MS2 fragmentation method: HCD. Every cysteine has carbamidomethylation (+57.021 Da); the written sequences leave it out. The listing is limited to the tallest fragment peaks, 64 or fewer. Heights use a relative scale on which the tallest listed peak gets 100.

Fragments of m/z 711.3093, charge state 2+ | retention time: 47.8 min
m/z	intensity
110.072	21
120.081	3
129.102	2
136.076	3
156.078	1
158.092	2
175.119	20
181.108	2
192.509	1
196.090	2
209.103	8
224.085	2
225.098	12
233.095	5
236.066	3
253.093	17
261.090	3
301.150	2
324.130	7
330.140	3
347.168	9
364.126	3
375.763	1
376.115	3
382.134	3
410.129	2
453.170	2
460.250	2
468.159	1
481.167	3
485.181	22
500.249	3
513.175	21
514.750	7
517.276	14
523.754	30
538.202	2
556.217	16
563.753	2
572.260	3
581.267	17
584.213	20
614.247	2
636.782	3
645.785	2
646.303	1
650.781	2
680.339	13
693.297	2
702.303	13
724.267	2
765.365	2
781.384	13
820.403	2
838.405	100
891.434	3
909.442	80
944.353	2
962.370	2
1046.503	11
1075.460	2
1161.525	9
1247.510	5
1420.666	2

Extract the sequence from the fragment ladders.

Precursor at m/z 711.3093 and 2+, hence neutral mass 1420.604 Da.

y series, read from the C-terminus, beginning at water plus a proton (19.018):
y1 175.119: +156.101 = R
y3 347.168: +172.049 = a gap that may be D + G (this step gives no order)
y4 460.250: +113.082 = L/I
y5 517.276: +57.026 = G
y6 680.339: +163.063 = Y
y7 781.384: +101.045 = T
y8 838.405: +57.021 = G
y9 909.442: +71.037 = A
y10 1046.503: +137.061 = H
y11 1161.525: +115.022 = D
From the last y ion to the whole peptide (MH+): 260.09 = a gap that may be E + M (this step gives no order)

b series | from N-terminus | start H+ (1.007):
b2 261.090: +260.083 = a gap that may be E + M (this step gives no order)
b3 376.115: +115.025 = D
b4 513.175: +137.060 = H
b5 584.213: +71.038 = A
b? 962.370: +378.157 = a gap, not read here
b? 1075.460: +113.090 = L/I
b? 1247.510: +172.050 = a gap that may be D + G (this step gives no order)
Last b -> MH+ - H2O (whole peptide): 156.09 = R

These singly charged ions give only part of the sequence: {260.083}DHAGTYGL{172.050}R. Any L could be I.

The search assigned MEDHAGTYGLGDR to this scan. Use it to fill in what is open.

260.083: ME, 260.083 by calculation
172.050: GD, 172.048 by calculation
Calculated mass 1420.604 Da; observed 1420.604 Da.

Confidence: high, 99%
Fragment annotation: 110.072: imm H, 136.076: imm Y, 158.092: y1-NH3, 175.119: y1, 181.108: int HA-CO, 209.103: int HA, 225.098: int DH-CO, 233.095: a2, 253.093: int DH, 261.090: b2, 324.130: int DHA, 330.140: y3-NH3, 347.168: y3, 364.126: int EDH-H2O, 376.115: b3, 382.134: int EDH, 453.170: b8(2+), 460.250: y4, 485.181: a4, 500.249: y5-NH3, 513.175: b4, 514.750: y10-H2O(2+), 517.276: y5, 523.754: y10(2+), 556.217: a5, 572.260: y11-H2O(2+), 581.267: y11(2+), 584.213: b5, 636.782: y12-H2O(2+), 645.785: y12(2+), 680.339: y6, 702.303: parent-H2O(2+), 724.267: b7-H2O, 781.384: y7, 820.403: y8-H2O, 838.405: y8, 891.434: y9-H2O, 909.442: y9, 944.353: b9-H2O, 962.370: b9, 1046.503: y10, 1075.460: b10, 1161.525: y11, 1247.510: b12